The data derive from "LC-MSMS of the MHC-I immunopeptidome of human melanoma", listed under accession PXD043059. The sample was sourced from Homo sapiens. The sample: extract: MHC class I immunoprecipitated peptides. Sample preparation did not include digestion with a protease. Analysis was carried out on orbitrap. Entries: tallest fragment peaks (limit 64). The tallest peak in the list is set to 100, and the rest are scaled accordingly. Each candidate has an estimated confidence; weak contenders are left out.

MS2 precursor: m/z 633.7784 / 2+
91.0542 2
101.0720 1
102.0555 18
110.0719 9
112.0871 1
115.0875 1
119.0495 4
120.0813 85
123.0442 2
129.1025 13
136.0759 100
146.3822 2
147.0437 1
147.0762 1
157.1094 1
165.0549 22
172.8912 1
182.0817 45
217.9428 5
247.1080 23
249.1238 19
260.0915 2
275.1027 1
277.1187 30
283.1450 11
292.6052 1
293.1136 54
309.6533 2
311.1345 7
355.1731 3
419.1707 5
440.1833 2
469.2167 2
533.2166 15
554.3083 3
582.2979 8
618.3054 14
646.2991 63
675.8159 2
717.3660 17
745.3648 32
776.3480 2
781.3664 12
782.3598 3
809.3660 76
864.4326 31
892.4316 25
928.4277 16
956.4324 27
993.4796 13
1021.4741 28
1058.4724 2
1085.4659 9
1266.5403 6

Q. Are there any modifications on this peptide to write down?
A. Yes, the following: oxidation on M2.

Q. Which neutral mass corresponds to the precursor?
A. Multiplying (m/z − 1.00728) by 2 gives a neutral mass of 1265.542 Da.

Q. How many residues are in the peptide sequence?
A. Residue count: 9.

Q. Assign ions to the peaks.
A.
imm E 102.0555
imm R-NH3 112.0871
imm F 120.0813
imm Y 136.0759
y1 182.0817
internal FE-CO 249.1238
internal FE 277.1187
y2-H2O 293.1136
b3-CH4SO 355.1731
b3 419.1707
y3-H2O 440.1833
b4-CH4SO 469.2167
b4 533.2166
b5-CH4SO 582.2979
a5 618.3054
b5 646.2991
b6-CH4SO 745.3648
a6 781.3664
b6 809.3660
b7-CH4SO 892.4316
b7 956.4324
b8-CH4SO 1021.4741
b8 1085.4659

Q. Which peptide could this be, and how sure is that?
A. RM[+15.9949]DNIYFEY
Certainty: firm, 99%
Other candidates: none

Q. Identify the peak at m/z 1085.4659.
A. m/z 1085.4659 corresponds to b8, i.e. the first 8 residues (RMDNIYFE), charge 1+.

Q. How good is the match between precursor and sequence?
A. The computed m/z is 633.7766; the error is therefore +2.8 ppm.

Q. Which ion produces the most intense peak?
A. The ion observed at m/z 136.0759 is imm Y. It represents the immonium ion of tyrosine.